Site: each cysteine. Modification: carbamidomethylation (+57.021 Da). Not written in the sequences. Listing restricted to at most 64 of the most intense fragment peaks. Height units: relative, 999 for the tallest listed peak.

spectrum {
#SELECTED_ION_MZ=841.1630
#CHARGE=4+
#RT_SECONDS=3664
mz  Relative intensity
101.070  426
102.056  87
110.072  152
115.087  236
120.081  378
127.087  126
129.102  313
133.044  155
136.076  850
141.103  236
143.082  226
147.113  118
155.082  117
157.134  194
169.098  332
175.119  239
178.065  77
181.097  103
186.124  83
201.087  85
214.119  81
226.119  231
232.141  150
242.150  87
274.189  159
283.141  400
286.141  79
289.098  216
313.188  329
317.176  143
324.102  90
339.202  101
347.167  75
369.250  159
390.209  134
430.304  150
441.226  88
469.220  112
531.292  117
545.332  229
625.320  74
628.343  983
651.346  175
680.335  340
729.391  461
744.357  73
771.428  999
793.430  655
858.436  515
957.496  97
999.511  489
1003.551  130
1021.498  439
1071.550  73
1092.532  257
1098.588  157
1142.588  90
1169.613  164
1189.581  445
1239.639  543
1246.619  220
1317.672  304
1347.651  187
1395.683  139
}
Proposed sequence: AAAESLHIPLQEGVYCQFTGPAYETPQEVR - high
Calculated monoisotopic mass: 3360.6085 Da | Precursor mass error: +4.3 ppm | Matched intensity: 63% | Source protein: Purine nucleoside phosphorylase (HMPREF9195_00409, A0AA87TFM3) | Position in protein: 170-199 | Measured neutral mass: 3360.623 Da | Order not shown by the fragments: E4-H7, P9-L10, Q11-G13, V14-F18, Q27-E28
Peak identities: y5 = 628.343; Y immonium = 136.076; b8 = 793.430; y7 = 858.436; y6 = 729.391; y10 = 1189.581; y8 = 1021.498; Q immonium = 101.070; F immonium = 120.081; b7 = 680.335; internal-PA = 169.098; b13 = 1317.672; y9 = 1092.532; y1 = 175.119; internal-PA-CO = 141.103; a2 = 115.087; internal-PQ = 226.119; b2 = 143.082; y11 = 1246.619; internal-CQ = 289.098; y12 = 1347.651; y2 = 274.189; C(cam) immonium = 133.044; H immonium = 110.072; b10 = 1003.551; internal-GP-CO = 127.087; y4 = 531.292; internal-GP = 155.082; internal-PLQ = 339.202; internal-YC = 324.102; E immonium = 102.056; internal-LQ = 242.150; internal-AE = 201.087; a3 = 186.124; b3 = 214.119; internal-EGV = 286.141

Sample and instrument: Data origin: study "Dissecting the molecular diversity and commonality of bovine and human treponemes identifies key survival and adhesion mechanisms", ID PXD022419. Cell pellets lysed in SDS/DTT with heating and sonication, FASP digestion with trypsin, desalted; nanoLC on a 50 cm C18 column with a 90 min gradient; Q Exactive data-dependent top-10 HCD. Enzymatic digestion was performed using trypsin. Mass spectrometer used: Q Exactive.